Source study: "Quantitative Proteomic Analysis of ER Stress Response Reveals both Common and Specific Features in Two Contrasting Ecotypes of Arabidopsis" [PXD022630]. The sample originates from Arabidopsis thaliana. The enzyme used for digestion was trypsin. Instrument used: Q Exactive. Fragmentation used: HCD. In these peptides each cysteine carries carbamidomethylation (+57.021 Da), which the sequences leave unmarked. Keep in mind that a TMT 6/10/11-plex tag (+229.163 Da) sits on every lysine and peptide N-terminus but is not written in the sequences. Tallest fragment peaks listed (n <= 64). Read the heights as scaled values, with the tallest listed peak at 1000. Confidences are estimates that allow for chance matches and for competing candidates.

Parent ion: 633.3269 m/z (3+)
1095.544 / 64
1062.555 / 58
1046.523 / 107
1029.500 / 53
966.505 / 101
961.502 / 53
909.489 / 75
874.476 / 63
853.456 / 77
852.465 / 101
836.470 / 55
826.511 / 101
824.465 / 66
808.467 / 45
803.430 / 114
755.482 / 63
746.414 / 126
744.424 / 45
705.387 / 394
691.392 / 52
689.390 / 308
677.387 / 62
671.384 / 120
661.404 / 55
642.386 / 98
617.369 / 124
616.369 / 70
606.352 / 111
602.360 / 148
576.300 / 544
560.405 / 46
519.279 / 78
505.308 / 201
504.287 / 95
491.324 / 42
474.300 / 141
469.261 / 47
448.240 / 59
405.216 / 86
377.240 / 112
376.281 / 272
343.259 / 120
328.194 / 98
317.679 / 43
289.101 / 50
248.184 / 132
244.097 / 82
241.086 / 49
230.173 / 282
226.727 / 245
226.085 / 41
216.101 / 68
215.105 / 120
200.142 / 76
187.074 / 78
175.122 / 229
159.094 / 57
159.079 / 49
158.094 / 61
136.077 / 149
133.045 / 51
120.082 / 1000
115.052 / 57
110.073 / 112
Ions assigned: 120.082 immonium F, 576.300 y5, 705.387 b4, 689.390 y6, 230.173 tag ion, 175.122 y1, 505.308 b2, 803.430 y7, 377.240 b1, 606.352 a3, 1046.523 y10, 852.465 b5, 966.505 b7, 244.097 int. EN, 519.279 y4, 187.074 int. GE, 853.456 b5 iso1, 909.489 b6, 216.101 int. EN-CO, 824.465 a5, 1095.544 b8, 677.387 a4, 158.094 y1-NH3, 448.240 y3, 115.052 int. GG, 1029.500 y10-NH3, 133.045 immonium C(cam), 289.101 int. GAC, 159.079 int. GE-CO, 226.085 int. EN-H2O
Peptide candidates:
#1 FQEAFGGENIGACLR, probability 99%
Calculated monoisotopic mass: 1896.9355 Da; Error: +12.3 ppm; Intensity explained: 59%; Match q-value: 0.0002; Neutral mass: 1896.959 Da; Order not shown by the fragments: E3-A4, C13-L14